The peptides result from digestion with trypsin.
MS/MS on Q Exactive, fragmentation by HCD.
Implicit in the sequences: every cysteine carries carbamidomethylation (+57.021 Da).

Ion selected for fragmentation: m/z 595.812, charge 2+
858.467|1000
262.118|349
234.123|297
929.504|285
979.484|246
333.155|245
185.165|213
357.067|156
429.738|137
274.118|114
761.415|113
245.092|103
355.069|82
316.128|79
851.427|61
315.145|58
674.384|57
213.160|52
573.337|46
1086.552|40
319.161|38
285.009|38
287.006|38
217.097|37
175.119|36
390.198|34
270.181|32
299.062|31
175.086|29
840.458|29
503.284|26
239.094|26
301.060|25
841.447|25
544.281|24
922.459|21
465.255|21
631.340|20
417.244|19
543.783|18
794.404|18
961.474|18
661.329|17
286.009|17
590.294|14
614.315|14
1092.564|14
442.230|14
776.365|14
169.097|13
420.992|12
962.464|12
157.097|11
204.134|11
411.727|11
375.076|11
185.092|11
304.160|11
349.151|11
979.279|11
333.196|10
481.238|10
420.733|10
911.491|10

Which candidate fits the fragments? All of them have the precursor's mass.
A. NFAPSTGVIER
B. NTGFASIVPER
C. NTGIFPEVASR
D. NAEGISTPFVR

Select A (NFAPSTGVIER). b and y ions matched in the spectrum: 12 for A, 2 for B, 1 for C and 1 for D.

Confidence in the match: very high, 99%
Interpreted peaks:
internal GV	157.097
internal AP	169.097
y1	175.119
internal PS	185.092
internal VI-CO	185.165
internal VI	213.160
a2	234.123
b2-NH3	245.092
b2	262.118
internal GVI	270.181
y2	304.160
b3-H2O	315.145
b3-NH3	316.128
b3	333.155
y3	417.244
y8-H2O^2	420.733
y8^2	429.738
internal PSTGV	442.230
y9^2	465.255
y5	573.337
y6	674.384
y7	761.415
y8-H2O	840.458
y8-NH3	841.447
y8	858.467
y9-H2O	911.491
y9	929.504